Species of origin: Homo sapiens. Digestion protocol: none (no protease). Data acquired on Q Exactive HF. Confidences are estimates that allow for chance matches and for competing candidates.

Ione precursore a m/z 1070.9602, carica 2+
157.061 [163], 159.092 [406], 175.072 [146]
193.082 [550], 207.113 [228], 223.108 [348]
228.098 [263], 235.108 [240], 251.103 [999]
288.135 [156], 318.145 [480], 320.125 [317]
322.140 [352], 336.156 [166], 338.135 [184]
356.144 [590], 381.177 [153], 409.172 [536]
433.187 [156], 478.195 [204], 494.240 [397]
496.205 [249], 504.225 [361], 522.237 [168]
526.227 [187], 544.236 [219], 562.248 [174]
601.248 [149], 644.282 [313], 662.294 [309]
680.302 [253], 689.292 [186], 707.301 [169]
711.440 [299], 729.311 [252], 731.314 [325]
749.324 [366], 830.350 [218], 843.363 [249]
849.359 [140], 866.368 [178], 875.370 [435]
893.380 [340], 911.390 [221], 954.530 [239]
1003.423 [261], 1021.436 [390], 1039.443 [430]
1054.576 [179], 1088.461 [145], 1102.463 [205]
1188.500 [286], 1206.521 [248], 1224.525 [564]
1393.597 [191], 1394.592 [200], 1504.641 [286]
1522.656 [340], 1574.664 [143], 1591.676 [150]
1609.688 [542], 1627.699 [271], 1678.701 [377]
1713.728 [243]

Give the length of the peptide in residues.
21 amino acid residues.

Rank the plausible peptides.
1. FSTWGTSGSQGQSTQSSAYSS (99%)

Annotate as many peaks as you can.
159.092: imm(W), 175.072: y2-H2O, 193.082: y2, 207.113: a2, 223.108: int. YS-CO, 235.108: b2, 251.103: int. YS, 288.135: int. TW, 318.145: b3-H2O, 322.140: int. SAY, 336.156: b3, 338.135: y3-H2O, 356.144: y3, 409.172: y4-H2O, 494.240: a4, 496.205: y5-H2O, 504.225: b4-H2O, 522.237: b4, 601.248: y6, 662.294: b6-H2O, 680.302: b6, 729.311: y7, 749.324: b7-H2O, 830.350: y8, 893.380: b9-H2O, 911.390: b9, 1021.436: b10-H2O, 1039.443: b10, 1102.463: y11, 1206.521: b12-H2O, 1224.525: b12, 1394.592: b14-H2O, 1522.656: b15-H2O, 1609.688: b16-H2O, 1627.699: b16